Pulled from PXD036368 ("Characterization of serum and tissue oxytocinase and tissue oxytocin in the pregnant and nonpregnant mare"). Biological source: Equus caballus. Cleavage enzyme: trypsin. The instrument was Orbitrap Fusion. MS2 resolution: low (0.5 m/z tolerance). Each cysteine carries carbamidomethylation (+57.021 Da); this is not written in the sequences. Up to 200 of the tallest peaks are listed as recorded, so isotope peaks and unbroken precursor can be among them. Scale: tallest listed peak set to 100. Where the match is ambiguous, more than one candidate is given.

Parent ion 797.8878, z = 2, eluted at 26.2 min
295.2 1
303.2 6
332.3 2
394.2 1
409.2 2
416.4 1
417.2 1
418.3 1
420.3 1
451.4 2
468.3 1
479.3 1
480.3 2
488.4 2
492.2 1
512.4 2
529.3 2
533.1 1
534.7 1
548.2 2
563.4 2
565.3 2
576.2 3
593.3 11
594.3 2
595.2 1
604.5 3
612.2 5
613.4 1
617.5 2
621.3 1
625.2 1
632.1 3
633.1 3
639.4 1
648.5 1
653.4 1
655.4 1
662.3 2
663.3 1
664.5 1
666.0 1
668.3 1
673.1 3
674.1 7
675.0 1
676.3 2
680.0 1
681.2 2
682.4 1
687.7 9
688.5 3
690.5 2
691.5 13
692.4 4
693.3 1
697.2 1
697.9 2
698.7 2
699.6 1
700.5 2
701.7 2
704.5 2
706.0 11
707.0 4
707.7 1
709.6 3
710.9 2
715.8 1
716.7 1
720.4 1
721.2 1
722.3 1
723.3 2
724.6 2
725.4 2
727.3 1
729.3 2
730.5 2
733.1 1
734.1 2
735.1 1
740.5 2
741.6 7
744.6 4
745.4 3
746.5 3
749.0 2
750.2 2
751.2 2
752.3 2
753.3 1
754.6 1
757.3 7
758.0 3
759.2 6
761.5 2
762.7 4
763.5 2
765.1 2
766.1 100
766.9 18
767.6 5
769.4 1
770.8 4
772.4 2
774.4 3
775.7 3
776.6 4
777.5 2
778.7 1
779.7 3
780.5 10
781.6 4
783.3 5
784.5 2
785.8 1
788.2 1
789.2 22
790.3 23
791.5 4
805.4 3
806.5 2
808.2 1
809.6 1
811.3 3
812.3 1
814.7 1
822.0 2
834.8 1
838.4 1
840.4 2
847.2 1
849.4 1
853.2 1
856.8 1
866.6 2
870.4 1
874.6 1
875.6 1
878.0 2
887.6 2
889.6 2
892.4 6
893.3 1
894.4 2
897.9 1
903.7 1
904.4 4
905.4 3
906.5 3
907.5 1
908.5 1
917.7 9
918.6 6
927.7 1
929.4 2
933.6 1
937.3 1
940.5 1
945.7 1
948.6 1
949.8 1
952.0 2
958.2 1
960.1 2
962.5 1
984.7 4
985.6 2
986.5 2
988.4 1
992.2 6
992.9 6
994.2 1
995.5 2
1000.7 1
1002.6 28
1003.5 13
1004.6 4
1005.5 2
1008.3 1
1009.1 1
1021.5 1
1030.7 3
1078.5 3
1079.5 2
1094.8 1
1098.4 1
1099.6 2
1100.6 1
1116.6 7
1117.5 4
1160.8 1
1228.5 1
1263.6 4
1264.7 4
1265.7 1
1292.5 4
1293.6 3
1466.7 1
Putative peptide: LAM(+15.99)FNPDVSWDRK, probability 0.99
Modifications: oxidation on M3; Precursor mass error: +0.1 ppm; Intensity explained: 27%; Bonds covered: 9 of 12; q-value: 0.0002; Organism: Equus caballus; Residues whose order the peaks leave open: L1-A2, W10-D11, R12-K13
Peak assignments:
  303.2 y2
  604.5 y4
  691.5 y5
  790.3 y6
  1002.6 y8
  1116.6 y9
  1263.6 y10
  706.0 y11^2
  332.3 b3
  593.3 b5
  690.5 b6
  805.4 b7
  1292.5 b11
  576.2 b5-NH3
  565.3 a5
  789.2 p-H2O^2
  594.3 b5 isotope
  692.4 y5 isotope
  791.5 y6 isotope
  1003.5 y8 isotope
  1117.5 y9 isotope
  1264.7 y10 isotope
  1293.6 b11 isotope